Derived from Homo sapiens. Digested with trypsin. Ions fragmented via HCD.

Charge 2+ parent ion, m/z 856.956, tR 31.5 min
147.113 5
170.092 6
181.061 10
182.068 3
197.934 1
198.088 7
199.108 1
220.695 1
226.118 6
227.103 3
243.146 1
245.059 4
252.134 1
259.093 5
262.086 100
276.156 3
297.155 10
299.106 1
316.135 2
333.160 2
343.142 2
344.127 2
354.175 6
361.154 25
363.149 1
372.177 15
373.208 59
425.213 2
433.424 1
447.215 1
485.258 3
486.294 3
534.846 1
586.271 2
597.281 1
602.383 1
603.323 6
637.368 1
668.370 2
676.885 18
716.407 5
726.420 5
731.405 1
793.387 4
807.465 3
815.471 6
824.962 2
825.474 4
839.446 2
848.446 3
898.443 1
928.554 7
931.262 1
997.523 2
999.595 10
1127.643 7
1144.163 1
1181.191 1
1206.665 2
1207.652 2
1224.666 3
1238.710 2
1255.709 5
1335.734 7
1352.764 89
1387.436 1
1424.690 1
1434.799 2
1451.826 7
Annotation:
147.113,y1
276.156,y2
447.215,y4
603.323,y5
716.407,y6
815.471,y7
928.554,y8
999.595,y9
1127.643,y10
1255.709,y11
1352.764,y12
676.885,y12++
1451.826,y13
726.420,y13++
262.086,b2
361.154,b3
586.271,b5
898.443,b8
997.523,b9
1335.734,y12-NH3
668.370,y12-NH3++
1434.799,y13-NH3
198.088,b2-CH4SO
245.059,b2-NH3
297.155,b3-CH4SO
343.142,b3-H2O
344.127,b3-NH3
333.160,a3
824.962,parent-CH4SO++
848.446,parent-NH3++
226.118,int. PQ
354.175,int. PQQ
425.213,int. PQQA
637.368,int. PQQALV
Interpretation: NM(ox)VPQQALVIRNGEK
Probability: 0.99
Could also be: none
Molecular formula: C72H125N23O23S | Theoretical neutral mass: 1711.9039 Da | Intensity explained: 71% | From protein: Sodium/potassium-transporting ATPase subunit alpha-1 (ATP1A1, P05023) | Residues: 163-177 | Order not shown by the fragments: N1-M2, N12-G13